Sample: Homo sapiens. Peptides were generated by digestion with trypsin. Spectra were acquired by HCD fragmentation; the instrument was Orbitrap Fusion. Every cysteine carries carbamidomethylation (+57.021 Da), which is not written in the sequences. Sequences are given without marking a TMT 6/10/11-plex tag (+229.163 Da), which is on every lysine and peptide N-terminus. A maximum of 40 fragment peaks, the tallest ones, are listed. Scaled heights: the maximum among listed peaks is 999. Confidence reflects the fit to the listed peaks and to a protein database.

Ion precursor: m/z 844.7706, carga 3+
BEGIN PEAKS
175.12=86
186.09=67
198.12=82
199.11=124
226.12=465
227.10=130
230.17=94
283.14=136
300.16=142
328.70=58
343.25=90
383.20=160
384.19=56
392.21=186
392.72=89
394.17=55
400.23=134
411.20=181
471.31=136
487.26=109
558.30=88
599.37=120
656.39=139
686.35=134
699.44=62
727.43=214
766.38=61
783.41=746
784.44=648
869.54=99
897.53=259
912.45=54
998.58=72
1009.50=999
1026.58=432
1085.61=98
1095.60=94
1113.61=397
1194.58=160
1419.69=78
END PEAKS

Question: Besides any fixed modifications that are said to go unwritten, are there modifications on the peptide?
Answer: No.

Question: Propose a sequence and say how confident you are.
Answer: LQQGAGLESPQGQPEPGAASPQR 0.99

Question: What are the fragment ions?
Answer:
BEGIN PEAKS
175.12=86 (y1)
186.09=67 (internal-QG)
198.12=82 (internal-PQ-CO)
199.11=124 (internal-PE-CO)
226.12=465 (internal-PQ)
227.10=130 (internal-PE)
230.17=94 (cleaved tag)
283.14=136 (internal-PQG)
300.16=142 (n/a)
328.70=58 (n/a)
343.25=90 (b1)
383.20=160 (y3-NH3)
384.19=56 (internal-ASPQ)
392.21=186 (y8²⁺)
392.72=89 (n/a)
394.17=55 (n/a)
400.23=134 (y3)
411.20=181 (internal-PQGQ)
471.31=136 (b2)
487.26=109 (y4)
558.30=88 (y5)
599.37=120 (b3)
656.39=139 (b4)
686.35=134 (y7)
699.44=62 (a5)
727.43=214 (b5)
766.38=61 (y8-NH3)
783.41=746 (y8)
784.44=648 (n/a)
869.54=99 (a7)
897.53=259 (b7)
912.45=54 (y9)
998.58=72 (a8)
1009.50=999 (y10)
1026.58=432 (b8)
1085.61=98 (a9)
1095.60=94 (b9-H2O)
1113.61=397 (b9)
1194.58=160 (y12)
1419.69=78 (y14)
END PEAKS

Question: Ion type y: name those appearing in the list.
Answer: y1, y3, y4, y5, y7, y8, y9, y10, y12 and y14.

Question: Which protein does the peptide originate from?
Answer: Coiled-coil domain-containing protein 86 (CCDC86, Q9H6F5), residues 72 to 94.

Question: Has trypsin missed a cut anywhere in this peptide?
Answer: No missed sites.

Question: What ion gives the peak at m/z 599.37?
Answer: Ion b3 is the peak at m/z 599.37: the first 3 residues (LQQ), charge 1+.